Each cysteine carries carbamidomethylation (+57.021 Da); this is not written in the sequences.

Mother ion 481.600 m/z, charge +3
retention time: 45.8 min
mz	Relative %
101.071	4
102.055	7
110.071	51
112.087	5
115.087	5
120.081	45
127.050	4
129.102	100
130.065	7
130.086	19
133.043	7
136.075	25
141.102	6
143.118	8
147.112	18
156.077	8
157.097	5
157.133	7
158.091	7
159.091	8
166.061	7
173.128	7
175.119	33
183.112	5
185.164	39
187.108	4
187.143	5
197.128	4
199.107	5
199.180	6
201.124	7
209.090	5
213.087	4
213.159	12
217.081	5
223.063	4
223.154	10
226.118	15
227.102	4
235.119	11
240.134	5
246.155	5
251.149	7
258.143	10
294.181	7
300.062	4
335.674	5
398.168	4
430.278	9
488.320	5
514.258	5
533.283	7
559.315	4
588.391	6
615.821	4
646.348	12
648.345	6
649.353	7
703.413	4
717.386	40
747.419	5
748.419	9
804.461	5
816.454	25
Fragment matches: y1+ at 175.119, y2+ at 246.155, y4+ at 430.278, y5+ at 559.315, y6+ at 646.348, y7+ at 717.386, y8+ at 816.454, y12++ at 615.821, b2+ at 213.159, y1-NH3+ at 158.091, a2+ at 185.164, internal VAS-H2O at 240.134, internal VAS at 258.143, imm(E) at 102.055, imm(R-NH3) at 112.087
Best candidate: VLN[Deamidated]GNKVASEALAR
Certainty: 75%
Close rivals: VLNGN[Deamidated]KVASEALAR (15%)
Measured neutral mass: 1441.778 Da

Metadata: The sample derives from Homo sapiens. Proteome study of primary human endothelial cells and fibroblasts activated with interleukin 1-beta, fractionated into secreted, cytoplasmic and nuclear proteins to define cell type-specific inflammatory signatures. This dataset holds the cytoplasmic fraction of stimulated dermal fibroblasts only. Experimental condition: material: primary fibroblasts; treatment: interleukin 1-beta; extract: cytoplasmic fraction; method: Q Exactive, data-dependent, label-free. The digest was prepared with trypsin. Fragmented using HCD.